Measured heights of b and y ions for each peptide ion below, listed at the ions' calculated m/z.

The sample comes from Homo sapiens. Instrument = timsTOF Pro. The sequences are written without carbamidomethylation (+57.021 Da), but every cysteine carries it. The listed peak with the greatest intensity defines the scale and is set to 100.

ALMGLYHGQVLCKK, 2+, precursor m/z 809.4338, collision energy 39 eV
275.208 54 y2
373.190 20 b4
435.238 20 y3
486.274 82 b5
548.323 93 y4
647.391 77 y5
649.338 38 b6
786.397 16 b7
832.471 91 y7
969.530 88 y8
971.477 59 b9
1070.545 16 b10
1132.593 82 y9
1183.629 91 b11
1302.699 16 y11
1343.660 100 b12
1433.739 34 y12
1471.755 32 b13

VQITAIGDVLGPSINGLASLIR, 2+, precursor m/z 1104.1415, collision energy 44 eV
288.203 47 y2
341.218 14 b3
442.266 39 b4
488.319 14 y4
513.303 39 b5
559.356 20 y5
626.387 100 b6
672.440 52 y6
683.409 7 b7
729.462 16 y7
798.436 7 b8
843.505 32 y8
897.504 33 b9
1010.588 7 b10
1067.609 8 b11
1140.674 82 y11
1197.695 59 y12
1310.779 17 y13
1409.848 7 y14
1478.821 17 b15
1524.874 7 y15
1581.896 16 y16
1648.927 23 b17
1694.980 29 y17

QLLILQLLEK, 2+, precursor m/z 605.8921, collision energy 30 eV
276.155 69 y2
355.234 14 b3
389.239 72 y3
468.318 38 b4
502.324 61 y4
581.402 52 b5
630.382 38 y5
743.466 51 y6
856.550 100 y7
969.634 13 y8
1082.718 37 y9

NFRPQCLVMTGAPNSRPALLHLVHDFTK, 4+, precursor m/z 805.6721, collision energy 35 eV
262.119 20 b2
418.220 37 b3
458.727 50 b7++
498.767 41 y8++
508.261 87 b8++
573.781 100 b9++
611.851 67 y10++
647.315 52 y5
746.383 7 y6
803.362 57 b6
817.462 38 y14++
859.467 37 y7
916.446 21 b7
923.010 56 y16++
987.039 47 y18++
1015.514 58 b8
1037.563 56 y19++
1103.083 46 y20++
1146.555 7 b9
1375.661 9 b12

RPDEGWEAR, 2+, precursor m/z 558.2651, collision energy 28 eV
369.188 73 b3
555.252 68 b5
561.278 100 y4
618.299 62 y5
741.331 88 b6
747.342 73 y6
870.374 55 b7
941.411 38 b8
959.422 15 y8

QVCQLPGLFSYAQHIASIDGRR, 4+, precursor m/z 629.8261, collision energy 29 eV
308.680 81 y5++
352.196 35 y6++
388.165 51 b3
388.242 44 y3
512.786 44 y9++
516.224 58 b4
576.815 97 y10++
612.334 89 y11++
629.308 44 b5
693.865 79 y12++
737.381 100 y13++
774.422 86 y7
783.382 47 b7
810.916 72 y14++
867.458 65 y15++
895.968 67 y16++
896.466 58 b8
944.495 96 y17++

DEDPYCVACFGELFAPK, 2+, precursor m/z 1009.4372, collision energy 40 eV
244.166 37 y2
315.203 38 y3
360.104 74 b3
457.157 37 b4
462.271 100 y4
575.355 53 y5
620.220 49 b5
704.398 20 y6
761.419 30 y7
780.250 43 b6
879.319 71 b7
908.488 11 y8
950.356 11 b8
1068.518 26 y9
1110.387 22 b9
1139.555 46 y10
1238.624 27 y11
1257.455 38 b10
1398.654 25 y12
1443.519 20 b12
1556.603 34 b13
1658.771 24 y14

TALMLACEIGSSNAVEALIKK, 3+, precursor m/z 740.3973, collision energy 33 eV
275.208 66 y2
286.176 53 b3
388.292 46 y3
417.217 91 b4
493.306 58 y9++
501.376 83 y4
530.301 56 b5
572.413 29 y5
601.338 35 b6
608.848 46 y12++
665.390 52 y13++
701.456 100 y6
761.368 29 b7
800.524 24 y7
809.927 100 y15++
845.446 64 y16++
871.561 10 y8
890.411 93 b8
901.988 87 y17++
967.508 57 y18++
985.604 37 y9
1003.495 19 b9
1024.050 21 y19++
1072.636 25 y10
1159.668 26 y11
1216.690 62 y12
1329.774 11 y13

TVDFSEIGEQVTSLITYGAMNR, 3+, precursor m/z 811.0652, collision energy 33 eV
316.150 32 b3
463.219 78 b4
463.232 81 y8++
550.251 61 b5
727.377 100 y13++
941.472 31 y17++
978.441 68 b9
984.988 50 y18++
1125.572 20 y10

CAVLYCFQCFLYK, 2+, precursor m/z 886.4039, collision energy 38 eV
310.176 32 y2
331.143 100 b3
444.228 40 b4
570.329 41 y4
607.291 36 b5
730.359 36 y5
858.418 24 y6
914.390 16 b7
1005.486 42 y7
1042.448 22 b8
1165.517 33 y8
1202.479 8 b9
1328.580 43 y9
1441.664 8 y10